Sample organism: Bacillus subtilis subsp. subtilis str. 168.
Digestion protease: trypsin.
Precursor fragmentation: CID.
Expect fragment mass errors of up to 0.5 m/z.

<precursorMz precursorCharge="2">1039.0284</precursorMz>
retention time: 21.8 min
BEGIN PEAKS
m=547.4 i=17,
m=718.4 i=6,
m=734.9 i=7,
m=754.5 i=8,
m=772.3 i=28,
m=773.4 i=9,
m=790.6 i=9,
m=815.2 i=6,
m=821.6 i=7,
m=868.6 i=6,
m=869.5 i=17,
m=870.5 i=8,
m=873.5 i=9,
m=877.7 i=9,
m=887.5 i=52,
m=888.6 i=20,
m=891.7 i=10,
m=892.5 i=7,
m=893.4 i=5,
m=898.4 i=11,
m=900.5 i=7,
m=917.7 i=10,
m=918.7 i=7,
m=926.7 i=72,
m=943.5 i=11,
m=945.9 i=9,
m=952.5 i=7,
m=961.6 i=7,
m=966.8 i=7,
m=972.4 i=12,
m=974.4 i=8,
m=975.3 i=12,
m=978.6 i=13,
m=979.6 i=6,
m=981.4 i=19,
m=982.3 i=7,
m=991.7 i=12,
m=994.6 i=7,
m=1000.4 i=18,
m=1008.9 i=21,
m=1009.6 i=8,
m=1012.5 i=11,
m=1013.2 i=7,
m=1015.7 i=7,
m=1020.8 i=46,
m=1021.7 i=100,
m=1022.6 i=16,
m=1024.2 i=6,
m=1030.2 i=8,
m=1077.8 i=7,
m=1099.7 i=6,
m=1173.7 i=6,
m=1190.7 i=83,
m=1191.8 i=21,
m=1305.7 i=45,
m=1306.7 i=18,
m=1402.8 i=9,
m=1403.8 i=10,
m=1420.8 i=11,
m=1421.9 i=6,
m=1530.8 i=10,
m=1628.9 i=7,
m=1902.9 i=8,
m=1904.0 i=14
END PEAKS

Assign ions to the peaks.
547.4 y4; 790.6 y6; 891.7 y7; 978.6 y8; 1190.7 y10; 1305.7 y11; 1420.8 y12; 926.7 y16^2+; 975.3 y17^2+; 772.3 b7; 887.5 b8; 1099.7 b10; 1530.8 b14; 1902.9 b17; 873.5 y7-H2O; 961.6 y8-NH3; 1173.7 y10-NH3; 1402.8 y12-H2O; 1403.8 y12-NH3; 917.7 y16-H2O^2+; 754.5 b7-H2O; 869.5 b8-H2O; 1030.2 p-H2O^2+; 773.4 b7 13C; 888.6 b8 13C; 892.5 y7 13C; 979.6 y8 13C; 1191.8 y10 13C; 1306.7 y11 13C; 1421.9 y12 13C

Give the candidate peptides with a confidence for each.
  KPGMSRDDLVSTNEKIMR	99%

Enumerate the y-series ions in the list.
y4, y6, y7, y8, y10, y11, y12, y16 and y17.

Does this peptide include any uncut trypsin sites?
2 missed: after R6 and K15.

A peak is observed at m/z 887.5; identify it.
The ion b8 accounts for m/z 887.5: the first 8 residues (KPGMSRDD), charge 1+.